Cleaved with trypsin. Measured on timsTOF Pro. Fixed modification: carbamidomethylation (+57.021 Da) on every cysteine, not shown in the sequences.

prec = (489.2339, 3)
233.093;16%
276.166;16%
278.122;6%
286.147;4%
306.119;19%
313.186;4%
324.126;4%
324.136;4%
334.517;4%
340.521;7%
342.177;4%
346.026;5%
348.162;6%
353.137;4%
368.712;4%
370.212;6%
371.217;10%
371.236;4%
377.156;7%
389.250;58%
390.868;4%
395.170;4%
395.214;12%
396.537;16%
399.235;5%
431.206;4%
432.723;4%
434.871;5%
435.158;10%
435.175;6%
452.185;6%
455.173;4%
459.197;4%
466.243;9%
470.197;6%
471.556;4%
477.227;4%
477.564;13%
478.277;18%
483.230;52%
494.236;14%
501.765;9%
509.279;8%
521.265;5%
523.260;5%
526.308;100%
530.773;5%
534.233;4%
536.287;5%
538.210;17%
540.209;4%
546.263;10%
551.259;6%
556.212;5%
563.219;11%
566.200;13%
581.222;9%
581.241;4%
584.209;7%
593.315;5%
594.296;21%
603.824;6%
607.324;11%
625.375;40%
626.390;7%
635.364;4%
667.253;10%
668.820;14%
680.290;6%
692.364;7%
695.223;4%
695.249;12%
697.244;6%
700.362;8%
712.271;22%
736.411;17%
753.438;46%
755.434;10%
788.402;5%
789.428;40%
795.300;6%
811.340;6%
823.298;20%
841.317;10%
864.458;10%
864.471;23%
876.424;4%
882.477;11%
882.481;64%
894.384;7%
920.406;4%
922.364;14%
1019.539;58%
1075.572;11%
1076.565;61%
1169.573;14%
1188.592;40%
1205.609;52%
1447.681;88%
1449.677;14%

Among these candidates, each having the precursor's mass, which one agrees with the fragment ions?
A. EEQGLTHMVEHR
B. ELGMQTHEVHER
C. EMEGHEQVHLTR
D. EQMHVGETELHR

C, sequence EMEGHEQVHLTR.

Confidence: confident
Interpreted peaks: {"a2": 233.093, "y2": 276.166, "y6-NH3²⁺": 368.712, "y3-H2O": 371.236, "int HEQ-H2O": 377.156, "y3": 389.250, "int HEQ": 395.170, "int MEGH": 455.173, "int QVHL": 478.277, "parent-H2O³⁺": 483.230, "int HEQV": 494.236, "y8-NH3²⁺": 501.765, "y4-NH3": 509.279, "y4": 526.308, "b5-H2O": 566.200, "b5": 584.209, "y10-H2O²⁺": 594.296, "y5": 625.375, "y11²⁺": 668.820, "b6-H2O": 695.249, "y6-NH3": 736.411, "y6": 753.438, "b7-H2O": 823.298, "b7": 841.317, "y7-H2O": 864.471, "y7": 882.481, "b8-H2O": 922.364, "y8": 1019.539, "y9": 1076.565, "y10-NH3": 1188.592, "y10": 1205.609}